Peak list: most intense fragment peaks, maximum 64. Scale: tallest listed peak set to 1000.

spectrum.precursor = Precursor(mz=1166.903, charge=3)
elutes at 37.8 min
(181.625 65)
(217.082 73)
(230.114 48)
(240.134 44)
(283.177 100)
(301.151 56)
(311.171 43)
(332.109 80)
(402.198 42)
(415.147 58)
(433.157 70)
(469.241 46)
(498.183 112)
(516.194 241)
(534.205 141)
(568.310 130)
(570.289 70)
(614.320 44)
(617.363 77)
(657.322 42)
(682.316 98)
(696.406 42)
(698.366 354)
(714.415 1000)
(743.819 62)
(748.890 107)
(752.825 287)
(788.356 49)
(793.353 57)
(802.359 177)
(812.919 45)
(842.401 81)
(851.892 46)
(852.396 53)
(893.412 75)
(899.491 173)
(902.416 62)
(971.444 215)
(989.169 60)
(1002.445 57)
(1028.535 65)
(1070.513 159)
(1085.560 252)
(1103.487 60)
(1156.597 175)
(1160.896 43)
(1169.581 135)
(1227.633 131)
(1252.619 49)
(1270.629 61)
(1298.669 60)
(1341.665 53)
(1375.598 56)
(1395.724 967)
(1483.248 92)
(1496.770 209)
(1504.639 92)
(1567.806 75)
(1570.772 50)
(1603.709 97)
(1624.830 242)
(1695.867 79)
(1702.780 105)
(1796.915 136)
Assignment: SEDTTPGKDATSGQEVVTAGATPAAAGEGQPPSTGKK
Assignment confidence: 0.99
Modified residues: none
Formula: C144H236N42O59
Calculated mass: 3497.6758 Da
Share of listed intensity explained: 84%
Cleavages seen: 23 of 36
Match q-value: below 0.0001
Peak labels:
b2: 217.082
internal-TAG: 230.114
internal-PAA: 240.134
internal-PGK: 283.177
internal-GKD: 301.151
internal-PAAA: 311.171
b3: 332.109
b4-H2O: 415.147
b4: 433.157
internal-PGKDA: 469.241
b5-H2O: 516.194
b5: 534.205
internal-PPSTGK: 568.310
y12-NH3++: 570.289
y13++: 614.320
y6: 617.363
y7-H2O: 696.406
y15++: 698.366
y7: 714.415
b15-H2O++: 743.819
y16++: 748.890
b15++: 752.825
b16-H2O++: 793.353
b16++: 802.359
y18++: 812.919
b17++: 851.892
b17++ M+1: 852.396
b18-H2O++: 893.412
y9: 899.491
b18++: 902.416
b10: 1002.445
y10: 1028.535
y11: 1085.560
b11: 1103.487
y12: 1156.597
parent-H2O+++: 1160.896
y13: 1227.633
y14: 1298.669
b14: 1375.598
y15: 1395.724
y32++: 1483.248
y16: 1496.770
b15: 1504.639
y17: 1567.806
b16: 1603.709
y18: 1624.830
y19: 1695.867
b17: 1702.780
y20: 1796.915

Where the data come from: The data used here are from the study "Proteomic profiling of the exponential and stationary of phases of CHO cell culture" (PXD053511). Sample organism: Cricetulus griseus. The sample: strain: CHO-K1GS (non-antibody producing); material: cell pellet; medium: CD FortiCHO with 4 mM L-glutamine; treatment: cycloheximide before harvest; dose: 100 µg/ml for 5 min; time: 96 h (exponential phase). Cleavage enzyme: trypsin. Precursors were fragmented using HCD; instrument: Orbitrap Eclipse.